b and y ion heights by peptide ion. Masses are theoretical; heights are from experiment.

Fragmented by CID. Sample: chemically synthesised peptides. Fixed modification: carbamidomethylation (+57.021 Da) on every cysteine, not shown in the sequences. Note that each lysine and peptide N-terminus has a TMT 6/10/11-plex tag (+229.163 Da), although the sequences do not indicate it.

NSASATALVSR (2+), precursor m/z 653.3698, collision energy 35
262.15(8) y2, 273.17(1) y5²⁺, 344.21(55) b1, 359.22(1) y7²⁺, 361.22(8) y3, 402.73(2) y8²⁺, 431.25(43) b2, 474.30(26) y4, 481.77(1) y10²⁺, 502.28(42) b3
545.34(16) y5, 589.31(32) b4, 646.39(16) y6, 660.35(22) b5, 717.43(29) y7, 761.40(34) b6, 804.46(68) y8, 832.44(100) b7, 875.49(59) y9, 945.52(97) b8
962.53(84) y10, 1044.59(49) b9, 1131.62(39) b10

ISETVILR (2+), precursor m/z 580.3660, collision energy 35
175.12(20) y1, 288.20(6) y2, 343.25(28) b1, 401.29(11) y3, 430.29(15) b2, 500.36(7) y4, 559.33(47) b3, 601.40(49) y5, 660.38(30) b4, 730.45(74) y6
759.45(89) b5, 817.48(91) y7, 872.53(100) b6, 985.61(54) b7

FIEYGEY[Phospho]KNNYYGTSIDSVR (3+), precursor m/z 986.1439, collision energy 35
361.22(41) y3, 377.24(24) b1, 476.25(6) y4, 490.32(22) b2, 499.25(3) y9²⁺, 580.78(2) y10²⁺, 589.33(6) y5, 619.37(56) b3, 676.36(14) y6, 694.83(3) y12²⁺
777.41(9) y7, 782.43(26) b4, 784.89(18) b8²⁺, 834.43(39) y8, 839.45(20) b5, 841.92(23) b9²⁺, 873.45(16) y13²⁺, 898.94(34) b10²⁺, 968.49(99) b6, 994.97(2) y14²⁺
997.49(18) y9, 1059.49(8) y15²⁺, 1062.00(29) b12²⁺, 1088.00(16) y16²⁺, 1090.51(11) b13²⁺, 1141.03(8) b14²⁺, 1160.56(30) y10, 1169.53(46) y17²⁺, 1184.55(14) b15²⁺, 1211.52(9) b7
1234.05(8) y18²⁺, 1241.09(13) b16²⁺, 1274.60(15) y11, 1290.60(31) y19²⁺, 1298.61(100) b17²⁺, 1342.12(14) b18²⁺, 1388.64(10) y12, 1391.66(26) b19²⁺, 1568.78(2) b8, 1682.82(1) b9
1796.87(4) b10, 1959.93(1) b11